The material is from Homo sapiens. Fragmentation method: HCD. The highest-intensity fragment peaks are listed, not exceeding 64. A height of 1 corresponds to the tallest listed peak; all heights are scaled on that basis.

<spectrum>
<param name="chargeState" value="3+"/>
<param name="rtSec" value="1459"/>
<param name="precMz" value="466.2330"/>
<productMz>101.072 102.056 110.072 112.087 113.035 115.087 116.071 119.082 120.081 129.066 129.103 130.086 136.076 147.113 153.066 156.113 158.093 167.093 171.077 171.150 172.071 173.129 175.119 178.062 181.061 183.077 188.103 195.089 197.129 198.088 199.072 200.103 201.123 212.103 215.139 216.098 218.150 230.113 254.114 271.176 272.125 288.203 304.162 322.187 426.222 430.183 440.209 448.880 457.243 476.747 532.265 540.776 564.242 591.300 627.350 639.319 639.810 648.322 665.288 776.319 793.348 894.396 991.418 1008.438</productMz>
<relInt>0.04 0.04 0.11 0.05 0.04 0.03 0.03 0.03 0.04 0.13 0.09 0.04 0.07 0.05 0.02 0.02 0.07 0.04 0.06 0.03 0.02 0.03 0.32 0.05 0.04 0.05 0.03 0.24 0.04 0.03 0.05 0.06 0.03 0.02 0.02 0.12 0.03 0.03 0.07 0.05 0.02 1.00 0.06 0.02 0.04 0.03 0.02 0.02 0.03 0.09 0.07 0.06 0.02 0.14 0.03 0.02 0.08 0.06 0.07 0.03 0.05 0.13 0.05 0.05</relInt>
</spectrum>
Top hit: TNTQTYREN[Deamidated]LR (confidence 0.99)
Elemental formula: C57H93N19O22; Theoretical neutral mass: 1395.6743 Da; Mass error: +2.1 ppm; Share of listed intensity explained: 53%; Bonds covered: 7 of 10; Observed mass: 1395.677 Da
Explained peaks: 175.119: y1 | 288.203: y2 | 426.222: y6++ | 476.747: y7++ | 540.776: y8++ | 591.300: y9++ | 648.322: y10++ | 216.098: b2 | 158.093: y1-NH3 | 271.176: y2-NH3 | 639.319: y10-H2O++ | 639.810: y10-NH3++ | 198.088: b2-H2O | 199.072: b2-NH3 | 188.103: a2 | 212.103: internal-TQ-H2O | 230.113: internal-TQ | 564.242: internal-YREN[Deamidated] | 101.072: imm. Q | 102.056: imm. E | 112.087: imm. R-NH3 | 136.076: imm. Y